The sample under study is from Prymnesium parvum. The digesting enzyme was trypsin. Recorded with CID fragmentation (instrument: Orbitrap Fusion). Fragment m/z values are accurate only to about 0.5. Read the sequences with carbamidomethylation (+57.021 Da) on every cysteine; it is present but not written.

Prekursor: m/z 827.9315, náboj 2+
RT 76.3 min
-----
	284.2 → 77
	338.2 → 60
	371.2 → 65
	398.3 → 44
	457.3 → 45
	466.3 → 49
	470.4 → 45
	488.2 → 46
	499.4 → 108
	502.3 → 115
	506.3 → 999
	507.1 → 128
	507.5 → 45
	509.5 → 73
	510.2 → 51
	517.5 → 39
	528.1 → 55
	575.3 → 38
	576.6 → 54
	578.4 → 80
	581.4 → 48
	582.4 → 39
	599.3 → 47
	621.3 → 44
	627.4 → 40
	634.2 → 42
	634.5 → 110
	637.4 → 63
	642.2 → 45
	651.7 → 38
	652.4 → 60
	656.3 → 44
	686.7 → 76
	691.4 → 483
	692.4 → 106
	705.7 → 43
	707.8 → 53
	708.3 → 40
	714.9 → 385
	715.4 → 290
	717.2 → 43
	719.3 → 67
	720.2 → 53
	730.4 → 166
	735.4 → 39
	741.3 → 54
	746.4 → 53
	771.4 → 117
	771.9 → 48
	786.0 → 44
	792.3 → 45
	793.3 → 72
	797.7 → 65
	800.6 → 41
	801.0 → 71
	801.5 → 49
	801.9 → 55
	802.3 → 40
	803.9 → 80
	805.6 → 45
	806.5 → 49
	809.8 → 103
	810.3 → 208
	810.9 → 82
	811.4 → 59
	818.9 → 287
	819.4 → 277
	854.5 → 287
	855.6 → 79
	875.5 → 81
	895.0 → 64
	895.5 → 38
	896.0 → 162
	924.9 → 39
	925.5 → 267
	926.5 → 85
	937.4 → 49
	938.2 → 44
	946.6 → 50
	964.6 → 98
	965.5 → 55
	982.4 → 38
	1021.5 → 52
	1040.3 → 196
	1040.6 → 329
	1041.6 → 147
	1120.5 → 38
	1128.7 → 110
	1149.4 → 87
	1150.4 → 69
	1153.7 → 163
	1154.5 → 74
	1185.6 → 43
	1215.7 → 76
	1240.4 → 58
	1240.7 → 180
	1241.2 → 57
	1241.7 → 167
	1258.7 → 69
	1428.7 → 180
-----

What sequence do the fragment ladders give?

Precursor neutral mass is 1653.848 Da (m/z 827.9315, charge state 2+).

For the y series, read from the C-terminus and start from water plus a proton (19.018):
y2 338.2: +319.2 = maybe R + Y; order not shown
y4 506.3: +168.1 = maybe A + P; order not shown
y5 634.5: +128.2 = K/Q
y6 691.4: +56.9 = G
y7 854.5: +163.1 = Y
y8 925.5: +71.0 = A
y9 1040.6: +115.1 = D
y10 1153.7: +113.1 = L/I
y11 1240.7: +87.0 = S
y13 1428.7: +188.0 = maybe G + M, or S + T; order not shown
From the final y ion to the full peptide (MH+): 226.2 = maybe E + P, or L/I + L/I; order not shown

Starting from a proton (1.007), the b series reads from the N-terminus:
b 284.2: +283.2 = maybe P + W; order not shown
b 502.3: +218.1 = maybe A + F, or A + M(+15.99), or M + S; order not shown
b 730.4: +228.1 = maybe D + L/I, or E + V, or M + P, or N + N; order not shown
b 801.5: +71.1 = A
b 964.6: +163.1 = Y
b 1021.5: +56.9 = G

Between the cleavages of b 284.2 and y 1428.7, by the precursor mass: 57.0 = G
Between the cleavages of b 284.2 and y 1240.7, by the precursor mass: 131.0 = M

The steps fix [gap 226.2]GMSLDAYG(K/Q)[gap 168.1][gap 319.2], where a mass stands for residues that they leave open. Leu and Ile weigh the same, so both are written L.

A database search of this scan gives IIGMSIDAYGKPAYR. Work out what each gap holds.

226.2 Da is II, whose residues add up to 226.168.
168.1 Da is PA, whose residues add up to 168.090.
319.2 Da is YR, whose residues add up to 319.164.
Whole peptide: calculated 1653.855 Da, measured 1653.848.

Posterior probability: 0.99
Explained peaks: 338.2 is y2; 506.3 is y4; 634.5 is y5; 691.4 is y6; 854.5 is y7; 925.5 is y8; 1040.6 is y9; 1153.7 is y10; 1240.7 is y11; 1428.7 is y13; 714.9 is y13^2; 771.4 is y14^2; 284.2 is b3; 502.3 is b5; 730.4 is b7; 801.5 is b8; 964.6 is b9; 1021.5 is b10; 946.6 is b9-H2O; 818.9 is p-H2O^2; 507.1 is y4 iso1; 692.4 is y6 iso1; 855.6 is y7 iso1; 926.5 is y8 iso1; 965.5 is b9 iso1; 1041.6 is y9 iso1; 1154.5 is y10 iso1